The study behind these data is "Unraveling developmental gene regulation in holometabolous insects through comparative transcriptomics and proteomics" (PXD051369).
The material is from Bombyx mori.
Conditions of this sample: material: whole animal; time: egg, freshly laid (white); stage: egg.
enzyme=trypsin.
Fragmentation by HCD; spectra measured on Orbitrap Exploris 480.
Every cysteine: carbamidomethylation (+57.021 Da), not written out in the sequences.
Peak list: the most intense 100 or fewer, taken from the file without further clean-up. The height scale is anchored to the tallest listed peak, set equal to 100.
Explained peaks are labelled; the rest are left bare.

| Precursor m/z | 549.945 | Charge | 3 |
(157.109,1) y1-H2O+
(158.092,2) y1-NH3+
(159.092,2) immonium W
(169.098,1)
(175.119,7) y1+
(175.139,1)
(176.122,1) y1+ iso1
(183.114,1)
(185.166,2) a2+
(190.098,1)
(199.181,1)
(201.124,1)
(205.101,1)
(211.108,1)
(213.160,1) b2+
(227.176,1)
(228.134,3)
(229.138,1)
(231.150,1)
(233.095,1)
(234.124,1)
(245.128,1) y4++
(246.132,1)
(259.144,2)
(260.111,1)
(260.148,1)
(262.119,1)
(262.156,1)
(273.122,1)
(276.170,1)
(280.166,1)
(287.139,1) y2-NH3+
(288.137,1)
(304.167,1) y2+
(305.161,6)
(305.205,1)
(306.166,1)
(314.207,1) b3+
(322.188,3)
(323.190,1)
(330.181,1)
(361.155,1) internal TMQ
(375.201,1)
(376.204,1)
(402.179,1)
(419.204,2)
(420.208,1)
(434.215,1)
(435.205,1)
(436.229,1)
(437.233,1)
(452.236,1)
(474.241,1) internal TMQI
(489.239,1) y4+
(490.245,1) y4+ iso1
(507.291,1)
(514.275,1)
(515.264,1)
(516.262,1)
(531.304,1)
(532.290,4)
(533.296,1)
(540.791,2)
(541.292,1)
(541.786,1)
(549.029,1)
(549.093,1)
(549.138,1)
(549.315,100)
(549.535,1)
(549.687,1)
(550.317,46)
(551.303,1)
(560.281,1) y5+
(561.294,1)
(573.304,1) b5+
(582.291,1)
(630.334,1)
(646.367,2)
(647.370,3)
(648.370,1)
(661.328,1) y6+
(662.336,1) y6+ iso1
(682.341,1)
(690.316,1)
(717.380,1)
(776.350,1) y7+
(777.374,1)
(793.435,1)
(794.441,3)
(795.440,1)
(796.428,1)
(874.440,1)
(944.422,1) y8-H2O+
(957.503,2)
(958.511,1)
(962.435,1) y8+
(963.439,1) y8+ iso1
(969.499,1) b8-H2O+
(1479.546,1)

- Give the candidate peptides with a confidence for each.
  IVTMQIWDTAGQER [99%]

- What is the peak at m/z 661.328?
  For m/z 661.328, the assignment is y6+: the last 6 residues (TAGQER), charge 1+.

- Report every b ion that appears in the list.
  b2, b3 and b5.

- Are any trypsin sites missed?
  Missed cleavages: none.